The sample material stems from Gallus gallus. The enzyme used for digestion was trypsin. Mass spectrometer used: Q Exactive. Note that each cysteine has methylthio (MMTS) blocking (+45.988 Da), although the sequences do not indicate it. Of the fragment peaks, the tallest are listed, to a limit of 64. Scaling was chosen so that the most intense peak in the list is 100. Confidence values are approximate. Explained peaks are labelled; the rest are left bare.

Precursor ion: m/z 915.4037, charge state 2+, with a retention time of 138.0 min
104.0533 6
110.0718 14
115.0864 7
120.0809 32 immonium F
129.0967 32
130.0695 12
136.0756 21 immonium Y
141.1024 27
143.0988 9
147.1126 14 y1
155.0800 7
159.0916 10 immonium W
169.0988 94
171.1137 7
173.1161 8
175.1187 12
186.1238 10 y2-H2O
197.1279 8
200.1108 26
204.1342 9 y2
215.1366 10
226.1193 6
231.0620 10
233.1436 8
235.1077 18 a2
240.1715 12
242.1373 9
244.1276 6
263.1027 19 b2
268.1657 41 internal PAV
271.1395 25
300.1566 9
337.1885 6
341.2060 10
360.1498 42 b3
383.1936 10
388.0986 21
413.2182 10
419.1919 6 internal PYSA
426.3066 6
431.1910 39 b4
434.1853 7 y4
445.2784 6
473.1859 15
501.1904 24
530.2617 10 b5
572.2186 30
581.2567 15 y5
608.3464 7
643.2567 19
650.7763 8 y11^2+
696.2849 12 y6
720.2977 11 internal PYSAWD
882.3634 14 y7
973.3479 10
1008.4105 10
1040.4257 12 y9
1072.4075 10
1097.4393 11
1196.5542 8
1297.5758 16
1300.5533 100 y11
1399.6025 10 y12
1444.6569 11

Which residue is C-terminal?
K, that is, lysine.

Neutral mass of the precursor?
1828.793 Da, the result of (m/z minus 1.00728) times 2.

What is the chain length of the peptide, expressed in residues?
16 residues long.

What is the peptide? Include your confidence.
DFPAVPYSAWDFN(deam)DGK (high)

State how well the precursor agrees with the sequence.
By calculation the m/z is 915.4045, which means an error of -0.9 ppm.